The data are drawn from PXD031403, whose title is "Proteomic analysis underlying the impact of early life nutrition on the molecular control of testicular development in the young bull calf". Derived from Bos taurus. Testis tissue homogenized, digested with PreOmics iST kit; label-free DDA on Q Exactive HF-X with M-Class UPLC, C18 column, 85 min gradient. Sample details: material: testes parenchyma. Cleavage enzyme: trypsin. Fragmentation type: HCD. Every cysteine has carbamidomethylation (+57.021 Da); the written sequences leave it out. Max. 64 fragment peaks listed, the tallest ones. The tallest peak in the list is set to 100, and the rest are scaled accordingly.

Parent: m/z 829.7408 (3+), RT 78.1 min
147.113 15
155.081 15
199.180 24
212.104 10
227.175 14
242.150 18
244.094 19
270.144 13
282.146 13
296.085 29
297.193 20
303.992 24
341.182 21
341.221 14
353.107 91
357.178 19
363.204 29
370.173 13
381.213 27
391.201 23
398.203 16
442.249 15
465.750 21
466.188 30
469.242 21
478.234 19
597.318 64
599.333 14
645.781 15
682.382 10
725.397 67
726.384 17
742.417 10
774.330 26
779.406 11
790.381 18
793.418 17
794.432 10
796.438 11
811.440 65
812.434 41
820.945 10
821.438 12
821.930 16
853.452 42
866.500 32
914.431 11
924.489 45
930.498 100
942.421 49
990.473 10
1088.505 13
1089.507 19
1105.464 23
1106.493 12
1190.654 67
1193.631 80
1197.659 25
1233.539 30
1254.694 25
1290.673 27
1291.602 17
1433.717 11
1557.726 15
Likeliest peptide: EREEETPAYQGPGIPELLSPM[+15.9949]K, probable
Modifications: oxidation on M21 | Explained intensity: 27% | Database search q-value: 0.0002 | Protein's organism: Bos taurus | Residues whose order the peaks leave open: E1-T6, P7-A8, P12-I14, P15-L18, P20-M21
Fragment annotation:
ion	m/z
y1	147.113
y3	391.201
y4	478.234
y8	930.498
y8^2	465.750
y11	1197.659
y11^2	599.333
y12	1254.694
b6	774.330
b8	942.421
b9	1105.464
b10	1233.539
b11^2	645.781
b14	1557.726
y8-CH4SO	866.500
int. GPG	212.104
int. TPA	270.144